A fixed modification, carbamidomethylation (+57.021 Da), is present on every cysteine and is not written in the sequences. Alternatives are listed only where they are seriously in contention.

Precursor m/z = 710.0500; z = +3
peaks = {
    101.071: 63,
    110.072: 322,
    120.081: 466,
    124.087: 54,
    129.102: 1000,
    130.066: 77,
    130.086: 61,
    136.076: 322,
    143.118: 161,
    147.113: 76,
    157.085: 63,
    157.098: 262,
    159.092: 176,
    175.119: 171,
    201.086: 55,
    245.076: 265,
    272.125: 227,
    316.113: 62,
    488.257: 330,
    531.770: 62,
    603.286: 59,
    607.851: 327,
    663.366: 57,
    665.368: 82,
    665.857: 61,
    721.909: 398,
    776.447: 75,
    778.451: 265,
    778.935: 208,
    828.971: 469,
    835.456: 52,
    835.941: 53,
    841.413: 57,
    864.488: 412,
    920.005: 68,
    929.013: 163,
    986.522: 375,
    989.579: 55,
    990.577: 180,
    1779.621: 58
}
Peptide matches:
- GVDEATIIDILTKRN(+0.98)NAQR	probable, 90%
Mods: deamidation on N15 | Precursor error: -0.1 ppm | Neutral mass: 2127.128 Da
Identified fragments: y1 +R at 175.119 | y4 +NAQ at 488.257 | y5 +N(+0.98) at 603.286 | y10²⁺ at 607.851 | y11²⁺ +D at 665.368 | y12²⁺ +I at 721.909 | y13²⁺ +I at 778.451 | y14²⁺ +T at 828.971 | y15²⁺ +A at 864.488 | y16²⁺ +E at 929.013 | y17²⁺ +D at 986.522 | b2 +GV at 157.098 | b3 +D at 272.125 | y16-H2O²⁺ at 920.005 | a2 at 129.102 | internal-EA at 201.086 | internal-DE at 245.076 | internal-DEA at 316.113 | imm(Q) at 101.071

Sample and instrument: The sample material stems from Homo sapiens. The sample: material: peripheral blood mononuclear cells; treatment: inflammatory stimulation plus dexamethasone; extract: cytoplasmic proteins. Digestion of the proteins employed trypsin. Acquired with HCD fragmentation.